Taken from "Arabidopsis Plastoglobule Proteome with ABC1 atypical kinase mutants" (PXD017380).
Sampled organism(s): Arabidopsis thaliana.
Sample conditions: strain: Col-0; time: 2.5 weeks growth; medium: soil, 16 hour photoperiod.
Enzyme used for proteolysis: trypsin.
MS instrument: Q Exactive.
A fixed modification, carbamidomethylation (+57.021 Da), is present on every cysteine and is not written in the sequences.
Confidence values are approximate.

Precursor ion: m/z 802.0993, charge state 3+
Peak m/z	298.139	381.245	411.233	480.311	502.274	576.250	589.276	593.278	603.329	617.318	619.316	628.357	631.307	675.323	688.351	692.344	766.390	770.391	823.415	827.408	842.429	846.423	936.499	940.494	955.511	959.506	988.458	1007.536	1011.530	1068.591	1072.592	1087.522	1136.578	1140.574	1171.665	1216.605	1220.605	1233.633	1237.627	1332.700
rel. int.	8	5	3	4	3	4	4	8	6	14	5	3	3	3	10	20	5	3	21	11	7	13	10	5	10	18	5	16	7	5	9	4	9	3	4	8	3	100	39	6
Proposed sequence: W[Trp->Kynurenin]AM[Oxidation]LAVPGILVPEALGYGNWVK
Confidence: 85%
Modified residues: oxidation to kynurenine on W1 and oxidation on M3
Formula: C114H174N26O29S
Mass error: +4.2 ppm
Matched intensity: 65%
Bonds covered: 12 of 21
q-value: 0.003
Protein: Chlorophyll a-b binding protein 6, chloroplastic (LHCA1, Q01667)
Organism: Arabidopsis thaliana
Measured neutral mass: 2403.276 Da
Identified fragments: y(5) = 603.329, y(6) = 766.390, y(7) = 823.415, y(8) = 936.499, y(9) = 1007.536, y(10) = 1136.578, y(11) = 1233.633, y(11) 2+ = 617.318, y(12) = 1332.700, b(5) = 593.278, b(6) = 692.344, b(8) = 846.423, b(9) = 959.506, b(10) = 1072.592, b(11) = 1171.665, y(11)-NH3 = 1216.605, PEA internal = 298.139